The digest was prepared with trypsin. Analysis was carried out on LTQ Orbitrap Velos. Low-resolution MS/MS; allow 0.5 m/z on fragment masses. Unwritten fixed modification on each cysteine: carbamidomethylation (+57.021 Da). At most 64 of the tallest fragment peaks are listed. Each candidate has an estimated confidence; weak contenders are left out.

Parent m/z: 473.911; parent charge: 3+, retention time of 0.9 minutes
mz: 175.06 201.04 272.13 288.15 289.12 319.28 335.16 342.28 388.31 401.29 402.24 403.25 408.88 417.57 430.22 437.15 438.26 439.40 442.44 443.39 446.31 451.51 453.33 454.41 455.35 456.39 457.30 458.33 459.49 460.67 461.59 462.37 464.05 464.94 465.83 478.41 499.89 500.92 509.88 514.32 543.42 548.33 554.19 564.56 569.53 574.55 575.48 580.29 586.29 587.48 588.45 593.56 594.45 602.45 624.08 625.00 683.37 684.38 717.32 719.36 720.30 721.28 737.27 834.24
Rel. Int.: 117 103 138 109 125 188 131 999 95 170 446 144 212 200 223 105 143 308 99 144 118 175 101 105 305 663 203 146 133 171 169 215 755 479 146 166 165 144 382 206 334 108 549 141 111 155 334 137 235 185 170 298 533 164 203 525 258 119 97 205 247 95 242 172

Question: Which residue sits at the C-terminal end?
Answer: Arginine, symbol R.

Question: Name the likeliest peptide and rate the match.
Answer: GNYSSDLPIAINR (prob. 0.99)

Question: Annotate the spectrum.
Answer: 175.06 -> y1; 272.13 -> y2-17; 289.12 -> y2; 335.16 -> b3; 342.28 -> y6^2+; 402.24 -> y3; 403.25 -> y3 isotope; 417.57 -> b8^2+; 456.39 -> y8^2+; 499.89 -> y9^2+; 509.88 -> b10^2+; 543.42 -> y10^2+; 586.29 -> y5; 625.00 -> y11^2+; 683.37 -> y6; 684.38 -> y6 isotope; 737.27 -> b7; 834.24 -> b8